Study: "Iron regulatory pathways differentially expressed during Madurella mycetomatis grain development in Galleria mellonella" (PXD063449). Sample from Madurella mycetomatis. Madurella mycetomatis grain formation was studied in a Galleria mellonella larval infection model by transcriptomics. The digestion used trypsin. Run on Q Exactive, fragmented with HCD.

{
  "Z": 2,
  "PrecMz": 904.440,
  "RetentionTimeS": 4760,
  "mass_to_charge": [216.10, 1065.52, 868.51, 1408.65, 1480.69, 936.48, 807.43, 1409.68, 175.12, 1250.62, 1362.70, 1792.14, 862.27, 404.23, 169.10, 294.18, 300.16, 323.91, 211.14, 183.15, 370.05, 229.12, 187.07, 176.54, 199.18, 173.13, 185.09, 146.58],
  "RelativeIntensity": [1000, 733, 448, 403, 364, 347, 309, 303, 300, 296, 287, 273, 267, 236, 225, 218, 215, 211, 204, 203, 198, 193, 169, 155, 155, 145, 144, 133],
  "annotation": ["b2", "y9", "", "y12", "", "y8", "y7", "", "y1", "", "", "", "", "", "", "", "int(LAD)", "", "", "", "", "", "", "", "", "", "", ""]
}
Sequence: SQLADEVEEGVEFISR (fairly confident)
Calculated monoisotopic mass: 1806.8636 Da | Explained intensity: 41% | Backbone bonds with an ion: 6 of 15 | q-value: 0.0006 | Organism: Madurella mycetomatis | Measured neutral mass: 1806.865 Da | Residues whose order the peaks leave open: S1-Q2, L3-A4, D5-V7, G10-S15